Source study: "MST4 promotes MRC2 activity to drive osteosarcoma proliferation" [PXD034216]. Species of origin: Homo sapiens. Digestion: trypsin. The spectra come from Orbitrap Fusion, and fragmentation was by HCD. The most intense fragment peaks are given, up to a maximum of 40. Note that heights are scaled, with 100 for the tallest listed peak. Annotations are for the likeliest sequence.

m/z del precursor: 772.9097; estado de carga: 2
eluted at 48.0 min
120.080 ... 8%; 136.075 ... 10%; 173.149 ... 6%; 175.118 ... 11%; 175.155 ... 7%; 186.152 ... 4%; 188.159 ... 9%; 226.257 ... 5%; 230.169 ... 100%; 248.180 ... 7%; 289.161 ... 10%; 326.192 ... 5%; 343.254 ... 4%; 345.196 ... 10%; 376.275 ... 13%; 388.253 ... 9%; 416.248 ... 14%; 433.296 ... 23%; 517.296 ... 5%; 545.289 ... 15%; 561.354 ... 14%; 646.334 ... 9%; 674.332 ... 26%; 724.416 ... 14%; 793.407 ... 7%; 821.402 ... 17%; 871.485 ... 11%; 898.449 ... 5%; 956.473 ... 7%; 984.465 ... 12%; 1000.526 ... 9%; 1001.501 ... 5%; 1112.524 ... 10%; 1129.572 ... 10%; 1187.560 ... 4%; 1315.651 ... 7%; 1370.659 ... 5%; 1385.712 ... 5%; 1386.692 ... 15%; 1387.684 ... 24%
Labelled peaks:
- 376.275: y1
- 433.296: y2
- 561.354: y3
- 724.416: y4
- 871.485: y5
- 1000.526: y6
- 1129.572: y7
- 416.248: b1
- 545.289: b2
- 674.332: b3
- 821.402: b4
- 984.465: b5
- 1112.524: b6
- 388.253: a1
- 517.296: a2
- 646.334: a3
- 793.407: a4
- 956.473: a5
- 120.080: imm(F)
- 136.075: imm(Y)
- 230.169: intact tag
Sequence: [TMT6plex]-WEEFYQGK[TMT6plex]
Conf.: 0.99
Modified residues: a TMT 6/10/11-plex tag on the N-terminus and a TMT 6/10/11-plex tag on K8
Mass error: -1.8 ppm
Intensity explained: 70%
Bonds covered: 7 of 7
Protein match: Bromodomain adjacent to zinc finger domain protein 2A (BAZ2A, Q9UIF9)
Position in protein: 1894-1901
Organism: Homo sapiens
Precursor neutral mass: 1543.805 Da
Residues whose order the peaks leave open: none